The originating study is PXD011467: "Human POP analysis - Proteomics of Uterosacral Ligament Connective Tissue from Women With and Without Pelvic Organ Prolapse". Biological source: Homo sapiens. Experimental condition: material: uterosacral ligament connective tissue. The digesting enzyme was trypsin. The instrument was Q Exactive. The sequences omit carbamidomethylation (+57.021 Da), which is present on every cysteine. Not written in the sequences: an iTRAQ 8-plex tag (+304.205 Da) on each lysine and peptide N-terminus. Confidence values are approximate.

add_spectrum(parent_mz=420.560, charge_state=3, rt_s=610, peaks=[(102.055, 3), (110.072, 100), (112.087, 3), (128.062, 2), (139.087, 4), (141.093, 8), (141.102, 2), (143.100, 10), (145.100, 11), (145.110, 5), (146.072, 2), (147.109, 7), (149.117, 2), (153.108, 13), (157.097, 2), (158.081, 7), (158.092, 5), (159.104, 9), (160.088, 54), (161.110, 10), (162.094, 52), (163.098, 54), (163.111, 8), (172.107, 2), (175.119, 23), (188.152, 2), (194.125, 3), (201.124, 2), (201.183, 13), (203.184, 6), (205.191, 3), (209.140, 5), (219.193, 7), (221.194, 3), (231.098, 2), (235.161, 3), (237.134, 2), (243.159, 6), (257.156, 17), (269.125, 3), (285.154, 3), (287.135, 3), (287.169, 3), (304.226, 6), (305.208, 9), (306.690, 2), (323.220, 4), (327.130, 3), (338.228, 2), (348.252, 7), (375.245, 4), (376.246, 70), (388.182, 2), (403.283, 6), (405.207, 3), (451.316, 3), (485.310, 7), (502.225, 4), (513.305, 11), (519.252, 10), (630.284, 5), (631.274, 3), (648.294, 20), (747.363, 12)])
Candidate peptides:
1) AHVENTER, probability 99%
Calculated mass: 1258.6573 Da | Bond coverage: 6 of 7 | Organism: Homo sapiens
Fragment assignments: imm. E = 102.055, imm. H = 110.072, imm. R-NH3 = 112.087, y_1-NH3 = 158.092, y_1 = 175.119, int HV-CO = 209.140, int TE = 231.098, int HV = 237.134, b_2++ = 257.156, y_2-NH3 = 287.135, tag ion = 305.208, b_3++ = 306.690, a_1 = 348.252, b_1 = 376.246, y_3-NH3 = 388.182, y_3 = 405.207, a_2 = 485.310, y_4-NH3 = 502.225, b_2 = 513.305, y_4 = 519.252, y_5-H2O = 630.284, y_5-NH3 = 631.274, y_5 = 648.294, y_6 = 747.363